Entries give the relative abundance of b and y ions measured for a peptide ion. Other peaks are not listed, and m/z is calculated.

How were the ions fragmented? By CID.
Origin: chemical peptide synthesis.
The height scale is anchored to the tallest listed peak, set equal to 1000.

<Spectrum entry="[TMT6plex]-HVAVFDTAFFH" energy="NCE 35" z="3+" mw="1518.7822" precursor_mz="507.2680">
<MZ>156.077 233.652 269.171 303.145 311.653 318.705 367.229 369.166 392.239 442.701 450.214 466.298 492.235 500.277 521.251 527.753 535.795 537.335 577.287 609.329 622.298 636.403 682.864 737.325 783.471 884.394 898.498 983.462</MZ>
<height>110 90 430 70 20 780 160 10 270 140 890 140 240 20 200 100 170 570 20 90 320 1000 780 490 50 370 20 90</height>
<annotation>"y1" "b2²⁺" "b3²⁺" "y2" "y5²⁺" "b4²⁺" "b1" "y6²⁺" "b5²⁺" "y7²⁺" "y3" "b2" "y8²⁺" "b7²⁺" "y4" "y9²⁺" "b8²⁺" "b3" "y10²⁺" "b9²⁺" "y5" "b4" "b10²⁺" "y6" "b5" "y7" "b6" "y8"</annotation>
</Spectrum>

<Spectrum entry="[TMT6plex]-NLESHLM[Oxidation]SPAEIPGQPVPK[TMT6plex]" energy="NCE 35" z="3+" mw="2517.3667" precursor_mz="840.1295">
<MZ>376.276 462.261 473.328 476.295 532.837 535.779 579.295 586.340 663.340 669.450 673.372 681.403 727.861 784.403 797.508 798.437 810.431 854.530 861.440 923.515 925.469 951.582 1023.530 1031.546 1064.667 1070.550 1157.582 1454.715 1567.799</MZ>
<height>30 10 200 80 20 30 40 20 40 270 10 20 510 1000 10 40 30 20 40 20 270 580 60 10 30 40 30 20 60</height>
<annotation>"y1" "b6²⁺" "y2" "y7²⁺" "y8²⁺" "b7²⁺" "b8²⁺" "b3" "b10²⁺" "y4" "b4" "y11²⁺" "b11²⁺" "b12²⁺" "y5" "y13²⁺" "b5" "y6" "b14²⁺" "b6" "b15²⁺" "y7" "b17²⁺" "y17²⁺" "y8" "b7" "b8" "b11" "b12"</annotation>
</Spectrum>

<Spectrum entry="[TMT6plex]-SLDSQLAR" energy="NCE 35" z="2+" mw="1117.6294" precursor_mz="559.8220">
<MZ>175.119 317.202 345.182 359.240 430.286 487.299 545.313 574.331 632.345 689.358 760.404 802.442 873.488 944.525</MZ>
<height>70 50 10 10 40 30 1000 870 30 60 260 60 120 180</height>
<annotation>"y1" "b1" "y6²⁺" "y3" "b2" "y4" "b3" "y5" "b4" "y6" "b5" "y7" "b6" "b7"</annotation>
</Spectrum>

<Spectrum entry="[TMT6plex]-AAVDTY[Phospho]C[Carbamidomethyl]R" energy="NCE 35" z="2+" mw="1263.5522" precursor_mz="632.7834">
<MZ>301.207 335.150 372.244 471.313 578.179 586.340 679.227 687.387 794.254 893.322 930.417 964.359 1090.448</MZ>
<height>130 20 180 710 60 1000 880 70 170 140 100 170 110</height>
<annotation>"b1" "y2" "b2" "b3" "y3" "b4" "y4" "b5" "y5" "y6" "b6" "y7" "b7"</annotation>
</Spectrum>

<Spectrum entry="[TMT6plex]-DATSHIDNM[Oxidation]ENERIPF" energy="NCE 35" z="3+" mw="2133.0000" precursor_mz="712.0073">
<MZ>263.139 345.197 371.190 376.223 416.234 427.732 485.246 517.282 532.324 542.267 583.269 604.314 615.785 661.367 680.306 697.324 737.328 741.373 775.410 801.849 854.457 879.899 895.412 904.452 936.441 969.484 1051.488 1083.527 1165.531 1280.558 1393.642</MZ>
<height>180 90 170 20 30 70 130 30 60 90 30 120 190 140 170 30 30 130 60 80 20 270 20 220 1000 40 20 10 50 80 10</height>
<annotation>"y2" "b1" "b5²⁺" "y3" "b2" "b6²⁺" "b7²⁺" "b3" "y4" "b8²⁺" "y9²⁺" "b4" "b9²⁺" "y5" "b10²⁺" "y11²⁺" "b11²⁺" "b5" "y6" "b12²⁺" "b6" "b13²⁺" "y15²⁺" "y7" "b14²⁺" "b7" "y8" "b8" "y9" "y10" "y11"</annotation>
</Spectrum>

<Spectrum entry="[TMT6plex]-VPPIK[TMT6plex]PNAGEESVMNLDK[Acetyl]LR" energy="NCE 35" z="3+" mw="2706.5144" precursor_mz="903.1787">
<MZ>329.239 458.309 497.347 573.336 602.895 638.413 666.924 686.420 716.859 731.445 752.377 795.966 800.462 809.399 839.482 857.925 889.017 931.503 954.537 993.686 1011.558 1030.571 1036.554 1068.100 1093.096 1117.603 1125.614 1141.622 1190.149 1210.667 1246.646 1267.209 1275.819 1432.710 1714.843</MZ>
<height>80 60 30 20 10 20 30 10 20 20 10 20 30 10 40 30 30 50 20 20 20 40 40 10 10 40 60 60 1000 10 30 40 120 20 40</height>
<annotation>"b1" "y3" "b5²⁺" "y4" "b7²⁺" "b8²⁺" "b9²⁺" "y5" "y12²⁺" "b10²⁺" "y13²⁺" "b11²⁺" "y6" "y14²⁺" "b12²⁺" "y15²⁺" "b13²⁺" "y7" "b14²⁺" "b5" "b15²⁺" "y8" "y16²⁺" "b16²⁺" "y17²⁺" "y9" "b17²⁺" "y18²⁺" "y19²⁺" "b18²⁺" "y10" "b19²⁺" "b8" "y12" "y15"</annotation>
</Spectrum>

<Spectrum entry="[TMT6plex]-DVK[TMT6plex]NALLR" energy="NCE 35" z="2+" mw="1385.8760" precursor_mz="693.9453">
<MZ>288.203 345.197 401.287 444.266 458.287 472.324 493.805 521.850 550.347 586.367 606.889 801.523 915.566 943.625 986.604 1042.693 1099.688 1212.772</MZ>
<height>10 50 20 20 20 60 50 1000 170 80 200 30 20 20 40 80 60 140</height>
<annotation>"y2" "b1" "y3" "b2" "b4²⁺" "y4" "b5²⁺" "y7²⁺" "b6²⁺" "y5" "b7²⁺" "b3" "b4" "y6" "b5" "y7" "b6" "b7"</annotation>
</Spectrum>

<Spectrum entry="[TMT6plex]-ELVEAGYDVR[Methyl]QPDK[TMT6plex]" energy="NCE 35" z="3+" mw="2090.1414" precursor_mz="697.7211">
<MZ>359.213 376.276 443.769 472.297 491.303 493.303 571.365 588.355 660.859 688.375 700.408 716.414 752.404 760.899 771.445 810.433 828.466 858.444 866.975 991.530 1106.557 1205.625</MZ>
<height>40 140 10 40 10 1000 50 100 20 30 20 20 30 40 30 50 40 180 80 20 410 20</height>
<annotation>"b1" "y1" "y5²⁺" "b2" "y2" "y6²⁺" "b3" "y3" "y9²⁺" "b10²⁺" "b4" "y4" "b11²⁺" "y11²⁺" "b5" "y12²⁺" "b6" "b13²⁺" "y13²⁺" "b7" "b8" "b9"</annotation>
</Spectrum>

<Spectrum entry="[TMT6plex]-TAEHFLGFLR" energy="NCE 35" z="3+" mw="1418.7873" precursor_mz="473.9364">
<MZ>175.119 288.203 334.682 376.726 402.255 408.216 435.271 445.256 492.293 493.269 531.298 566.803 605.377 623.345 668.357 752.445</MZ>
<height>20 10 1000 80 20 580 40 120 560 200 310 40 540 20 250 250</height>
<annotation>"y1" "y2" "b4²⁺" "y6²⁺" "b2" "b5²⁺" "y3" "y7²⁺" "y4" "b7²⁺" "b3" "b8²⁺" "y5" "b9²⁺" "b4" "y6"</annotation>
</Spectrum>

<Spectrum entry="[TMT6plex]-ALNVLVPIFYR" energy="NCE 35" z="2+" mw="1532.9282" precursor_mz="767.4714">
<MZ>301.207 338.182 414.291 454.274 485.251 503.808 528.334 560.829 617.371 627.403 695.388 740.487 794.456 839.555 907.540 936.608 1006.608 1049.692 1120.651 1196.760 1233.735 1359.824</MZ>
<height>240 20 220 50 30 50 280 20 50 300 490 510 150 1000 490 30 200 140 420 100 160 110</height>
<annotation>"b1" "y2" "b2" "y7²⁺" "y3" "y8²⁺" "b3" "y9²⁺" "y10²⁺" "b4" "y5" "b5" "y6" "b6" "y7" "b7" "y8" "b8" "y9" "b9" "y10" "b10"</annotation>
</Spectrum>

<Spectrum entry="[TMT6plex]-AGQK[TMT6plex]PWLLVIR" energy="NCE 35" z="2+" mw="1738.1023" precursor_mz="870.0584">
<MZ>288.203 301.207 358.229 387.271 486.287 500.355 563.842 613.440 620.384 627.418 676.926 691.448 719.958 726.461 783.003 799.519 843.545</MZ>
<height>43 87 14 58 101 101 116 43 304 116 1000 29 377 985 493 43 565</height>
<annotation>"y2" "b1" "b2" "y3" "b3" "y4" "b6²⁺" "y5" "b7²⁺" "y8²⁺" "b8²⁺" "y9²⁺" "y10²⁺" "b9²⁺" "b10²⁺" "y6" "b4"</annotation>
</Spectrum>

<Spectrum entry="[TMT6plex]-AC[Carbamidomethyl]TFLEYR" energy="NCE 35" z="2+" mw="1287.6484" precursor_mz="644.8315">
<MZ>301.207 338.182 414.716 461.238 467.225 562.286 580.309 709.354 727.377 822.438 828.425 951.481 988.456 1114.544</MZ>
<height>40 700 10 30 10 60 20 180 40 220 40 1000 90 80</height>
<annotation>"b1" "y2" "y6²⁺" "b2" "y3" "b3" "y4" "b4" "y5" "b5" "y6" "b6" "y7" "b7"</annotation>
</Spectrum>

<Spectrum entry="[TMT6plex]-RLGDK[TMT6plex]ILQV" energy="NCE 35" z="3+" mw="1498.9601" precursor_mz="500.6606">
<MZ>193.639 246.145 278.692 336.206 359.229 386.271 472.313 514.834 556.377 557.855 571.377 627.919 671.404 691.948 829.571</MZ>
<height>62 62 31 1000 31 31 62 156 62 187 375 781 1000 437 312</height>
<annotation>"b1²⁺" "y2" "b3²⁺" "b4²⁺" "y3" "b1" "y4" "b5²⁺" "b3" "y8²⁺" "b6²⁺" "b7²⁺" "b4" "b8²⁺" "y5"</annotation>
</Spectrum>